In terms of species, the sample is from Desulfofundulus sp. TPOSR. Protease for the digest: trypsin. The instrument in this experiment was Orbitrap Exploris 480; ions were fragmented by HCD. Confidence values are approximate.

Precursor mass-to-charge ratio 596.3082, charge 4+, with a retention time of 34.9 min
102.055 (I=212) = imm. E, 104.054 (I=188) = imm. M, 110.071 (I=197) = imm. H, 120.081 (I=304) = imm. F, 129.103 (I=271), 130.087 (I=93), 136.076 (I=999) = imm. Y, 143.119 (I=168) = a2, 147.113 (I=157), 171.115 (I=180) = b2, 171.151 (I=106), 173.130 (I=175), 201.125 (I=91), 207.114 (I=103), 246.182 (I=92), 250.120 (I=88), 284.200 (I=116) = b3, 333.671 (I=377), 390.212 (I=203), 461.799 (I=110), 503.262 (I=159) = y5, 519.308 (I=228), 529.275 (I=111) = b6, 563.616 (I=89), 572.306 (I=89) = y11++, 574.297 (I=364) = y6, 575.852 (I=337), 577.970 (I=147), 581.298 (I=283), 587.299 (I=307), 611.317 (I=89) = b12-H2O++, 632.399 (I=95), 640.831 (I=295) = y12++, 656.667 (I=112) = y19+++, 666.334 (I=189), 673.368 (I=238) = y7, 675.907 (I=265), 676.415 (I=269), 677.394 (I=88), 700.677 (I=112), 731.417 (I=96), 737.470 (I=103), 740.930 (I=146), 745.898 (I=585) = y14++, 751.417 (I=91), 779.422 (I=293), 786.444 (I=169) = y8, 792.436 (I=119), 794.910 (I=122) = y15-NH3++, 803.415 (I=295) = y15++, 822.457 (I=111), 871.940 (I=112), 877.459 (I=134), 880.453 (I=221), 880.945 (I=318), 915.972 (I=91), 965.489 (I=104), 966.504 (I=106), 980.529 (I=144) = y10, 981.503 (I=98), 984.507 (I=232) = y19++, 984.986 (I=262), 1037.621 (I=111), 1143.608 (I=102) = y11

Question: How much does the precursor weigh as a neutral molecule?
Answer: Neutral mass: 2381.204 Da; formula: (m/z − 1.00728) × 4.

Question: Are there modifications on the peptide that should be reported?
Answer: No, nothing to report.

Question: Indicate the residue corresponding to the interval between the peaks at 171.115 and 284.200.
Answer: Observed difference: 113.085. Matching residue: leucine or isoleucine (L/I). Residue mass: 113.084.

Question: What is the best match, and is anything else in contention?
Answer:
1) LGIMGGTFDPIHYGHLVAAEGAR (0.99)

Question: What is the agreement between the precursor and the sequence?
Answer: The m/z calculates to 596.3060, so the error is +3.6 ppm.

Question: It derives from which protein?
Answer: Probable nicotinate-nucleotide adenylyltransferase (nadD, A0A6N7IWG7, Desulfofundulus thermobenzoicus), residues 8 to 30; the same sequence is also encoded elsewhere (other genes: 1).